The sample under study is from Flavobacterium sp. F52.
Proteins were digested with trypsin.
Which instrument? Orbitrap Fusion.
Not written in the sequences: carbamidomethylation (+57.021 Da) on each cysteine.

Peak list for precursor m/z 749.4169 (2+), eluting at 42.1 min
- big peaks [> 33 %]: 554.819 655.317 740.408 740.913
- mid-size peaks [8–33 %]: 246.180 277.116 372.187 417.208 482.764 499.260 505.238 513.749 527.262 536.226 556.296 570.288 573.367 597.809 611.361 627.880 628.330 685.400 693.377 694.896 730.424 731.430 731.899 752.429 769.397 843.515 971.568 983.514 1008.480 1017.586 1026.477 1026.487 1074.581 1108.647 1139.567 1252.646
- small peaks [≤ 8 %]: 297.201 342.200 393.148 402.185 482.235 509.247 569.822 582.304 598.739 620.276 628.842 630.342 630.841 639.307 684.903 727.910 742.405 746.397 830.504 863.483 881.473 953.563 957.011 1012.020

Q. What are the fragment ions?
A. y2 (246.18); b2 (277.12); b3-H2O (372.19); a4 (499.26); b8-NH3++ (505.24); b4-H2O (509.25); b8++ (513.75); b4 (527.26); y9++ (554.82); b9++ (570.29); y10++ (611.36); b5 (655.32); y11++ (684.90); y6 (730.42); precursor-H2O++ (740.41); precursor-NH3++ (740.91); y7 (843.52); y8-H2O (953.56); y8 (971.57); b8-H2O (1008.48); b8 (1026.49); y9 (1108.65); b9 (1139.57); b10 (1252.65)

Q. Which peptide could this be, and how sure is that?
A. EFIHQLEELIVK
How sure: secure

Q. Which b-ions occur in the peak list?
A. b2, b4, b5, b8, b9 and b10.

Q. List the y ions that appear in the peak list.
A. y2, y6, y7, y8, y9, y10 and y11.